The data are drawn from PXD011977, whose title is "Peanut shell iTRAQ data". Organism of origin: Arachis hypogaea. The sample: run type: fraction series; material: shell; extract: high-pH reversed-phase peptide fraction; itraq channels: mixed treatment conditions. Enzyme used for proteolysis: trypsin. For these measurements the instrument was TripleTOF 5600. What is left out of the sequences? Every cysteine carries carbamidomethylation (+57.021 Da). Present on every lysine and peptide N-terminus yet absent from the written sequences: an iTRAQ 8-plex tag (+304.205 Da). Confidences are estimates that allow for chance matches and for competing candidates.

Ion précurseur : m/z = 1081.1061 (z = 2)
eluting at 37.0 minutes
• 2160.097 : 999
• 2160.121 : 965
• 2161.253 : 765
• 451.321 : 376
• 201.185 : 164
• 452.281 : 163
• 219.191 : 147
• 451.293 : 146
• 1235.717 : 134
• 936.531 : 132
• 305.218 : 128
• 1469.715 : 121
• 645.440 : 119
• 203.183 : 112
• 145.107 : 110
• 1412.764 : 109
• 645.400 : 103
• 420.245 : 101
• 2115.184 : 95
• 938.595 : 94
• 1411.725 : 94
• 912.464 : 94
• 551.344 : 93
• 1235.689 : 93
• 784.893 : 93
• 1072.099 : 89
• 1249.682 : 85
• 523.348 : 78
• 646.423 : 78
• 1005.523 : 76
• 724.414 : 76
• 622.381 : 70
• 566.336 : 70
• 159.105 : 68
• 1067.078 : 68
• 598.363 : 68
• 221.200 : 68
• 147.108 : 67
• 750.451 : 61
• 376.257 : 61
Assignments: y1 = 451.321; b1 = 452.281; a2 = 523.348; b2 = 551.344; y2 = 566.336; b3 = 622.381; y4 = 724.414; b4 = 750.451; b7-H2O = 1005.523; p-H2O++ = 1072.099
First choice: FVAQGESLLTSSADK
Posterior probability: 0.99
Modified residues: only the fixed ones
Elemental formula: C81[13C]14H157N23[15N]2O31
Calculated mass: 2160.1888 Da
Error: +4.1 ppm
Explained intensity: 17%
Order not fixed by the main ion series: G5-S11, S12-A13